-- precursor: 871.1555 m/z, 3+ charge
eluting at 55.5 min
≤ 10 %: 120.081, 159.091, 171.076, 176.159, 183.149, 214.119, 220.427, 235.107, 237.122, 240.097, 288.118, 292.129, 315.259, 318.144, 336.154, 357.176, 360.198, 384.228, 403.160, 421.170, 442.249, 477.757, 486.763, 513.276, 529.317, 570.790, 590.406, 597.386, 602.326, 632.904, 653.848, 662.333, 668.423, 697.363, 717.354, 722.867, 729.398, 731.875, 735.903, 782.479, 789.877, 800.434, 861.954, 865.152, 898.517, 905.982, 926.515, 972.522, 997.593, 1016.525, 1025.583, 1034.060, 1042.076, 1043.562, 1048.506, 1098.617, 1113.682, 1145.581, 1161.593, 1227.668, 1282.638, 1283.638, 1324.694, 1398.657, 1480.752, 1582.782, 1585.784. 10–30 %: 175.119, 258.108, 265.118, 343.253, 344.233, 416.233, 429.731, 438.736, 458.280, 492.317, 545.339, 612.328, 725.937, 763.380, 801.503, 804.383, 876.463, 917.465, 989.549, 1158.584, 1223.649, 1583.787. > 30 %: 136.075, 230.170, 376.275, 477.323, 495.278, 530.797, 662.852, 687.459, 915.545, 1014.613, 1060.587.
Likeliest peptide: (+229.16)-ADIPK(+229.16)PLAADIMGEADALVSR (confidence 98%)
Mods: a TMT 6/10/11-plex tag on the N-terminus and a TMT 6/10/11-plex tag on K5
Mass error: -0.4 ppm
Explained intensity: 17%
Cleavages seen: 11 of 20
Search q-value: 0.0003
Precursor neutral mass: 2610.445 Da
Order not fixed by the main ion series: A1-D2, P4-K5, P6-L7, G13-D16, A17-S20
Identified fragments: 175.119 [y1]; 230.170 [cleaved tag]; 416.233 [b2]; 492.317 [b5++]; 529.317 [b3]; 545.339 [y5]; 597.386 [b7++]; 632.904 [b8++]; 668.423 [b9++]; 725.937 [b10++]; 782.479 [b11++]; 865.152 [precursor-H2O+++]; 917.465 [y9]; 1034.060 [b16++]; 1042.076 [y18++]; 1048.506 [y10]; 1098.617 [y19++]; 1161.593 [y11]
Likely co-fragmented peptide: (+229.16)-PDGYTILAYTSSVVNNPITK(+229.16), 3+, precursor 871.15. Ions: 376.275 [y1]; 442.249 [b2]; 477.323 [y2]; 590.406 [y3]; 662.333 [b4]; 687.459 [y4]; 763.380 [b5]; 801.503 [y5]; 876.463 [b6]; 915.545 [y6]; 989.549 [b7]; 1014.613 [y7]; 1060.587 [b8]; 1113.682 [y8]; 1223.649 [b9]; 1324.694 [b10]

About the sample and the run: Species sampled: Oceanidesulfovibrio marinus. Experimental condition: run type: fraction series; strain: CS1; material: cells. Cleaved with trypsin. Instrument: Q Exactive Plus (fragmentation by HCD).